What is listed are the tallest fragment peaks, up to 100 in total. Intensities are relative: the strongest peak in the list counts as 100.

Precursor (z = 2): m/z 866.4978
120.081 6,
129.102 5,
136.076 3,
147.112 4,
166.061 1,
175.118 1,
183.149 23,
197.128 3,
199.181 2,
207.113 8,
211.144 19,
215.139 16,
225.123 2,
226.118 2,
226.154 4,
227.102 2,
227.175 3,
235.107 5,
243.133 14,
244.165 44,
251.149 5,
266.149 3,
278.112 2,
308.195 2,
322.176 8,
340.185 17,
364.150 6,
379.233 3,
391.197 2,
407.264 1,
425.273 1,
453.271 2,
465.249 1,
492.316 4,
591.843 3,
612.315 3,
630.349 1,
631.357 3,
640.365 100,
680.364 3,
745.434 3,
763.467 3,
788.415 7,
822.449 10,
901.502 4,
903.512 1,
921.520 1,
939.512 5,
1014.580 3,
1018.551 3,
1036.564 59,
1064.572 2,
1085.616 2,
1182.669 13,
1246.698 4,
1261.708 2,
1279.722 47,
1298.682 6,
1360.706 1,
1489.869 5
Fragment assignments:
y1 +K 147.112
y2 +P 244.165
y6 630.349
y8 +GT 788.415
y9 +L 901.502
y10 +L 1014.580
y11 +A 1085.616
y12 +P 1182.669
y12^2 591.843
y13 +P 1279.722
y13^2 640.365
y15 +PL 1489.869
y15^2 745.434
b2 +EI 243.133
b3 +P 340.185
b4 +L 453.271
y1-H2O 129.102
y2-H2O 226.154
y13-H2O 1261.708
y13-H2O^2 631.357
b2-H2O 225.123
b3-H2O 322.176
a2 215.139
a4 425.273
int IP-CO 183.149
int LL-CO 199.181
int IP 211.144
int LL 227.175
int PPA 266.149
int PLP 308.195
int LPPA 379.233
int PPALL 492.316
Top hit: EIPLPPALLGTLGTDPK
Assignment confidence: 99%
Could also be: none
Bond coverage: 11 of 16 | Protein match: Peptidase M20 dimerisation domain-containing protein (A0A7M7HCK2) | Residues: 77-93 | Protein's organism: Nasonia vitripennis | Order not shown by the fragments: E1-I2, G10-T11, L12-D15

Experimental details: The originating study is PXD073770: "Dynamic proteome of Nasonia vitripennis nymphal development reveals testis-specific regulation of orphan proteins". The sample is from Nasonia vitripennis. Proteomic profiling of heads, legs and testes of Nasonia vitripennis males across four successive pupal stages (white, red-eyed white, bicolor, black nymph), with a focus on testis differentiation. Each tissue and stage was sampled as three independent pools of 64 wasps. Peptides were produced with trypsin as the protease. The measurements were made on Q Exactive HF.